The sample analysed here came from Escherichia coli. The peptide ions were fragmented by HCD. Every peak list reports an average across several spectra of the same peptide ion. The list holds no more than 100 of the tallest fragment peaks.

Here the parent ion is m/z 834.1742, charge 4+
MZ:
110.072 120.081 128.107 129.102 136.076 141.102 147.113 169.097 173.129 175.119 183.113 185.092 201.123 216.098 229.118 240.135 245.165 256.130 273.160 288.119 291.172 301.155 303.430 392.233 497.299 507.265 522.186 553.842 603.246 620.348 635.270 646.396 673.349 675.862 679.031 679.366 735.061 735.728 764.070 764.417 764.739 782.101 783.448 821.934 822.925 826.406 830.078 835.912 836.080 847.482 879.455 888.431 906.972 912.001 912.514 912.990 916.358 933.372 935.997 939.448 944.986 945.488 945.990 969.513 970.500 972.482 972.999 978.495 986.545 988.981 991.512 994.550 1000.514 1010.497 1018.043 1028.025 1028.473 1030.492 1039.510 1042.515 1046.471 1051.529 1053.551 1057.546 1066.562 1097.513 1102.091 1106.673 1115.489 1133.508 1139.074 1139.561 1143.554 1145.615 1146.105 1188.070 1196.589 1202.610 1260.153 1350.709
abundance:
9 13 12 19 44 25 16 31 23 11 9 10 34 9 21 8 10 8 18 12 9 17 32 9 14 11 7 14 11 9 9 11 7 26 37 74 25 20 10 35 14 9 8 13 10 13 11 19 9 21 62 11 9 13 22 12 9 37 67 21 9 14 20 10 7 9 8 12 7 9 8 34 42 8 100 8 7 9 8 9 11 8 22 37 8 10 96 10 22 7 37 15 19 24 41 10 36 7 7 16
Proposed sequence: VAVSN(deam)SILDAYDRAYKTDPTSAFGGIIAFNR - 60%
Identified fragments:
y1: 175.119
y4: 507.265
y5: 620.348
y8: 847.482
y9: 994.550
y13: 1350.709
y13++: 675.862
imm F: 120.081
imm Y: 136.076